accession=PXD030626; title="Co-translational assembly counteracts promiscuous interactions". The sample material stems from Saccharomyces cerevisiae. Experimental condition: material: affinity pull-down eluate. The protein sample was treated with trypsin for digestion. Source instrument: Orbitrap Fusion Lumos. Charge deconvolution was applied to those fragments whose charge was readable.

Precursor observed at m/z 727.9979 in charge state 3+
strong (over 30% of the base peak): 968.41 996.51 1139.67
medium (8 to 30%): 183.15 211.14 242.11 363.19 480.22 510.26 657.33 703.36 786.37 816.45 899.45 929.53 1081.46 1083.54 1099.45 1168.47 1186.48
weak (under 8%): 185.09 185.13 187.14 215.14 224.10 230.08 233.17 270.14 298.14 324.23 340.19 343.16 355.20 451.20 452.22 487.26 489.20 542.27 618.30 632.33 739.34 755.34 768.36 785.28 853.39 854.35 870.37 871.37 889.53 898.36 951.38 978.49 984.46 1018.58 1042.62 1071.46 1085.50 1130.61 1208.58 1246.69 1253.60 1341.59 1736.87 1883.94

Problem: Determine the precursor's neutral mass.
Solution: 2180.972 Da, obtained as 3 × (m/z − 1.00728).

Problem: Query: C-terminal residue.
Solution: Lysine, symbol K.

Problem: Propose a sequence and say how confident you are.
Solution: NDIHPFEDMSPLEFFSEK, high

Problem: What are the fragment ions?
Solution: 183.15 is int. PL-CO; 185.09 is int. SP; 211.14 is int. PL; 230.08 is b_2; 340.19 is int. PLE; 343.16 is b_3; 363.19 is y_3; 452.22 is a_4; 480.22 is b_4; 487.26 is int. PLEF; 489.20 is int. PFED; 510.26 is y_4; 542.27 is y_9 2+; 657.33 is y_5; 768.36 is y_6-H2O; 786.37 is y_6; 853.39 is b_7; 899.45 is y_7; 951.38 is b_8-NH3; 968.41 is b_8; 978.49 is y_8-H2O; 996.51 is y_8; 1071.46 is a_9; 1083.54 is y_9; 1099.45 is b_9; 1168.47 is b_10-H2O; 1186.48 is b_10

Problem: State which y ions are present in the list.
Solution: y3, y4, y5, y6, y7, y8 and y9.

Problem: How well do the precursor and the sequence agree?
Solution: Using the theoretical m/z of 727.9981, one obtains an error of -0.3 ppm.

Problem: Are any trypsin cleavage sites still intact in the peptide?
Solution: No site was missed.